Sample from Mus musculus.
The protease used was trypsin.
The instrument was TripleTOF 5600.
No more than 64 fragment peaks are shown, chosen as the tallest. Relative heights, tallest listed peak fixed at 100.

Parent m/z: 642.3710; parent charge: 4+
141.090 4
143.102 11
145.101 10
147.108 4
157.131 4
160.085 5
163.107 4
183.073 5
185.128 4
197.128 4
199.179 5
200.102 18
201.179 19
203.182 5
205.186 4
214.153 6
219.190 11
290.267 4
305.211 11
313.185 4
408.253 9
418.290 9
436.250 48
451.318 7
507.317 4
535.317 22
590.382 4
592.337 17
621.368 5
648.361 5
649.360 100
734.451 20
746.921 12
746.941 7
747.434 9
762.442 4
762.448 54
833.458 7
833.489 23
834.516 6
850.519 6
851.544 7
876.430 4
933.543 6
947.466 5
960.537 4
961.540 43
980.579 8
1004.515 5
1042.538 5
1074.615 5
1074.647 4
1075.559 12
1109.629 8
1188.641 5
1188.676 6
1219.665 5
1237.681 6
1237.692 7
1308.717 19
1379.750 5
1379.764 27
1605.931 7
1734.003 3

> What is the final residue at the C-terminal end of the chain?
Residue: lysine (K).

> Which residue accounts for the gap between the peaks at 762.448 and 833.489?
The difference is 71.041, which corresponds to alanine (A), residue mass 71.037.

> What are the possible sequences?
(itraq8)-MVGGIAQIIAAQEEMLRK(itraq8)
Match probability: 0.99

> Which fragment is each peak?
int(IA)	185.128
int(AQ)	200.102
intact tag	305.211
int(IAQ)	313.185
a1	408.253
b1	436.250
y1	451.318
a2	507.317
b2	535.317
y2-NH3	590.382
b3	592.337
a4	621.368
b4	649.360
a5	734.451
y10++	746.921
b5	762.448
b6	833.489
y4-NH3	834.516
y4	851.544
a7	933.543
b7	961.540
y5	980.579
b8	1074.615
y6	1109.629
y7-H2O	1219.665
y7	1237.692
y8	1308.717
y9	1379.764
y11	1605.931
y12	1734.003